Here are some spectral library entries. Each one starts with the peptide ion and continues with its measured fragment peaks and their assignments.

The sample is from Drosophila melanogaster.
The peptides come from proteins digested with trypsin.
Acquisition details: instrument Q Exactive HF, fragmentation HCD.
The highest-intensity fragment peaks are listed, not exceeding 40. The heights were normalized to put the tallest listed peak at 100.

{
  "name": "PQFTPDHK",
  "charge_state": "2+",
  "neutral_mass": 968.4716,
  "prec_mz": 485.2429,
  "mz_values": [70.0659,72.0814,84.0817,86.0972,101.0717,104.0536,110.0718,115.0870,119.0818,120.0813,129.1026,130.0866,143.1177,147.1129,156.0761,157.1340,160.0792,175.1185,198.1236,205.1001,219.9920,220.0177,226.1190,244.1654,263.6382,266.1606,284.1718,350.1462,368.1568,373.1888,379.2015,428.2049,478.2442,496.2552,534.2523,726.3499,736.3231,744.3638,786.4316,855.3970],
  "intensity_values": [100,4,27,39,9,24,44,24,5,29,27,14,4,26,5,16,22,4,18,11,31,12,48,4,4,17,30,4,4,9,5,4,5,18,4,5,10,14,5,5],
  "annotation": ["imm. P","","imm. K-NH3","","imm. Q","","imm. H","","","imm. F","y1-H2O","y1-NH3","","y1","","","","","a2","","","","b2","","","y2-H2O","y2","int PDH","","b3","","y7-NH3++","y4-H2O","y4","","y6-H2O","","y6","","y7-NH3"]
}
Chance of being right: 99%

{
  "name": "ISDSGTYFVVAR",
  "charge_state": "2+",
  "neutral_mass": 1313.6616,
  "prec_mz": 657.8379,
  "mz_values": [110.0718,120.0809,129.1024,130.0865,136.0758,141.1024,143.1181,147.1134,169.0969,173.1288,175.1192,183.1126,200.1399,201.1233,203.0669,204.1341,219.9492,219.9751,228.1336,242.1499,246.1556,290.0985,298.1382,314.1319,345.2242,354.1659,411.1853,444.2917,591.3655,754.4275,801.4738,855.4740,912.4960,973.4703,981.5121,999.5278,1086.5598,1114.5571,1183.5602,1201.5817],
  "intensity_values": [39,16,37,18,34,20,10,43,28,59,38,19,75,52,16,22,48,32,39,10,29,9,10,26,29,17,100,24,48,51,11,34,66,26,10,71,26,100,10,92],
  "annotation": ["","imm. F","","","imm. Y","","","","","a2","y1","b2-H2O","","b2","int SD","","","","","","y2","int SDS","b3-H2O","","y3","","","y4","y5","y6","","y7","y8","","y9-H2O","y9","","y10","y11-H2O","y11"]
}
Chance of being right: 99%

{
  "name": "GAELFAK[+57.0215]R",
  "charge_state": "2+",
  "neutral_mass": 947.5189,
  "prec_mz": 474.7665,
  "mz_values": [70.0660,72.0814,84.0450,84.0813,86.0970,101.0714,102.0552,104.0534,110.0718,120.0816,129.0661,129.1023,130.0867,133.0430,143.1183,147.1128,171.1122,175.0713,175.1190,187.1444,197.1288,215.1392,217.1372,220.4012,220.4283,250.0821,258.1085,272.1718,276.0649,293.1245,360.2340,401.7335,431.2742,503.3239,574.3094,578.3411,585.3358,656.3691,691.4251,703.3397],
  "intensity_values": [20,39,15,23,88,66,40,16,19,15,70,26,14,15,38,26,7,7,47,32,7,26,40,19,19,6,44,26,14,19,7,21,39,7,7,100,16,28,32,10],
  "annotation": ["","","imm. E-H2O","","imm. L/I","a2","imm. E","","","imm. F","b2","","","","","","","","y1","","","","","","","","b3","","","","y2","y6-H2O++","y3","","","y4","","","y5",""]
}
Chance of being right: 90%

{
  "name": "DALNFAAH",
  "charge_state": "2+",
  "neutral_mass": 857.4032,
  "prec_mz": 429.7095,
  "mz_values": [70.0659,72.0815,73.0475,74.0610,84.0814,86.0971,88.0398,91.0578,98.9847,110.0719,120.0818,129.1026,141.0657,143.1180,149.0447,156.0770,157.1336,159.0767,171.1127,173.1288,175.1191,183.1122,187.0715,200.1397,204.1340,207.1126,208.9532,227.1142,228.1348,254.1481,255.1442,262.1180,298.1517,333.1551,341.0187,341.1932,359.0287,445.2207,532.2891,559.2621],
  "intensity_values": [18,18,7,10,9,100,10,6,31,17,4,5,6,8,5,41,5,34,6,5,6,5,19,24,5,6,9,19,15,5,6,5,9,8,6,8,33,8,23,7],
  "annotation": ["","","","","","imm. L/I","a1","","","imm. H","imm. F","","","","","y1","","a2","","","","","b2","int LN-CO","","","","y2","int LN","","","int NF","y3","int NFA","","","","y4","","y5"]
}
Chance of being right: 99%

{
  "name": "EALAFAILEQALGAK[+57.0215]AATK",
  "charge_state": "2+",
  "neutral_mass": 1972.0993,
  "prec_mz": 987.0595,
  "mz_values": [136.0754,201.0871,215.1387,227.1752,243.1337,245.0762,246.1447,296.1614,314.1719,330.1657,367.1967,385.2092,390.2340,403.2330,419.1910,514.2643,532.2757,569.3339,575.3475,585.3047,603.3145,646.3834,703.4088,716.4014,816.4964,881.3861,887.5284,998.5540,1015.5886,1144.6360,1240.6344,1257.7181,1369.6498,1370.8295,1441.8380,1483.7102,1588.9093,1589.8904,1612.7469,1725.8262],
  "intensity_values": [18,32,36,21,38,17,22,29,36,19,16,39,18,19,16,31,21,19,35,20,64,19,62,29,47,86,48,23,39,91,17,100,19,52,48,24,29,22,50,16],
  "annotation": ["","b2","int LE-CO","int IL","int LE","","","b3-H2O","b3","","b4-H2O","b4","y4","int ALAF","","b5-H2O","b5","","y5","b6-H2O","b6","y6","y7","b7","y8","","y9","y10-NH3","y10","y11","","y12","","","y14","","y15","","",""]
}
Chance of being right: 90%